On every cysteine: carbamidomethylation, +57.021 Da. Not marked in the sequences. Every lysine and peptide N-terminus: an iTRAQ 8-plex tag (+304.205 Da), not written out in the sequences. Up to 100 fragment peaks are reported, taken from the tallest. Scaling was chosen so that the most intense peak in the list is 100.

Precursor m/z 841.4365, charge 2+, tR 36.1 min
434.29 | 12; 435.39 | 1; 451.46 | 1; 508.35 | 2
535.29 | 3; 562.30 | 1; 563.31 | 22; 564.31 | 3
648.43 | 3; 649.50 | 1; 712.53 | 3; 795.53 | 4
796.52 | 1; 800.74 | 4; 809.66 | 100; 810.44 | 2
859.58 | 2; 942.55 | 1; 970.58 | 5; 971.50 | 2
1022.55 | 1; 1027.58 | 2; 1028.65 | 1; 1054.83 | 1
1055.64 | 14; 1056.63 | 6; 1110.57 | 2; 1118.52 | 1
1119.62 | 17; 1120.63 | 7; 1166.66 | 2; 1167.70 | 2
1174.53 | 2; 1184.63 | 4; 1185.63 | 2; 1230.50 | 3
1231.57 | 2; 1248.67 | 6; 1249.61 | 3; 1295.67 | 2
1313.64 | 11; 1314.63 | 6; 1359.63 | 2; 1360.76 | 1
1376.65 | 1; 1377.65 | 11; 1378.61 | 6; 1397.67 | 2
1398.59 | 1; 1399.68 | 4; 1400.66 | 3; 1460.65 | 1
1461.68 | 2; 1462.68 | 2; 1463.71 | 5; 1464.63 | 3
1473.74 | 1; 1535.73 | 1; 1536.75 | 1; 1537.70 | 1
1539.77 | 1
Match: EEPYFGM[+15.9949]GK
Chance of being right: 99%
Modifications: oxidation on M7 | Molecular formula: C62[13C]14H116N16[15N]2O22S | Precursor mass error: -3.5 ppm | Explained intensity: 29% | Bond coverage: 5 of 8 | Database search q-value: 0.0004 | Stretches of unproven order: P3-F5, G8-K9
Explained peaks:
  434.29 b1
  435.39 b1 iso1
  508.35 y2
  535.29 a2
  563.31 b2
  564.31 b2 iso1
  712.53 y4
  795.53 a4
  970.58 b5
  971.50 b5 iso1
  1027.58 b6
  1028.65 b6 iso1
  1119.62 y7
  1120.63 y7 iso1
  1174.53 b7
  1248.67 y8
  1249.61 y8 iso1

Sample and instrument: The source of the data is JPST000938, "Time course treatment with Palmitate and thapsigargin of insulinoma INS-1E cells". Sample: Rattus rattus. Sample conditions: material: INS-1E insulinoma cells; strain: INS-1E. Enzymatic digestion was performed using trypsin. Instrument = LTQ Orbitrap Velos; fragmentation = CID. Fragment tolerance: 0.5 m/z.